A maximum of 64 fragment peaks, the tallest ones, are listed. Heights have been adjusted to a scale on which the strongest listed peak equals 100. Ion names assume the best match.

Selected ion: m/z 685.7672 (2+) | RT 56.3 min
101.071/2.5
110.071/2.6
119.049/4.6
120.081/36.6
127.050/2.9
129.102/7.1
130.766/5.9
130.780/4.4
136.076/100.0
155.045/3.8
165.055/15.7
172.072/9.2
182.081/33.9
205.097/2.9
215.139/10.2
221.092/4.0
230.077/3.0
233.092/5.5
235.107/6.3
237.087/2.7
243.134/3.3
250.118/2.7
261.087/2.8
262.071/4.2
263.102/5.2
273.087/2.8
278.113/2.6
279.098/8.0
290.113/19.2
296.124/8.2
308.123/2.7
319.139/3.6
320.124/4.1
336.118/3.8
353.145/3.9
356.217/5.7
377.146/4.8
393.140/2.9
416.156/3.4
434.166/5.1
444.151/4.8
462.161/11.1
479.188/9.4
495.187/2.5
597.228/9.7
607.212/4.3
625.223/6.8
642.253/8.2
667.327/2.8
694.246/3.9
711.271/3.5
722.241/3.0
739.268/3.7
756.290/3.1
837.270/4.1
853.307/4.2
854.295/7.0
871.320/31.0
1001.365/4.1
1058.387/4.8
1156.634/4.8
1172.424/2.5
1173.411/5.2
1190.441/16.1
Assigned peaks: 136.08: imm Y | 120.08: imm F | 182.08: y1 | 871.32: b8 | 290.11: b3-H2O | 1190.44: y11-NH3 | 462.16: b5-NH3 | 597.23: y5-H2O | 479.19: b5 | 172.07: internal-GN | 642.25: b6 | 296.12: y2 | 279.10: y2-NH3 | 854.30: b8-NH3 | 625.22: b6-NH3 | 235.11: internal-DF-CO | 263.10: internal-DF | 434.17: internal-NDFG | 377.15: internal-NDF | 1058.39: b10-NH3 | 853.31: b8-H2O | 320.12: internal-DFG | 1001.37: b9-NH3 | 221.09: b2 | 353.15: y3 | 336.12: y3-NH3 | 739.27: b7-NH3 | 319.14: internal-FGN | 711.27: y6-H2O | 756.29: b7 | 230.08: internal-ND | 393.14: internal-YND | 205.10: internal-FG | 308.12: b3 | 278.11: y2-H2O | 1172.42: b11-NH3
Proposed peptide: YGSGNYNDFGNY 0.99
Elemental formula: C61H75N15O22
Theoretical neutral mass: 1369.5211 Da
Error: -0.9 ppm
Backbone bonds with an ion: 9 of 11
Protein: Heterogeneous nuclear ribonucleoproteins A2/B1 (HNRNPA2B1, P22626)
Location: 295-306
Order not shown by the fragments: Y1-G2, G4-N5

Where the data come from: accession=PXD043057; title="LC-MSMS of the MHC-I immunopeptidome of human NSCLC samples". The biological material was derived from Homo sapiens. Data were acquired on peptides that had not been treated with a protease. Instrument: orbitrap.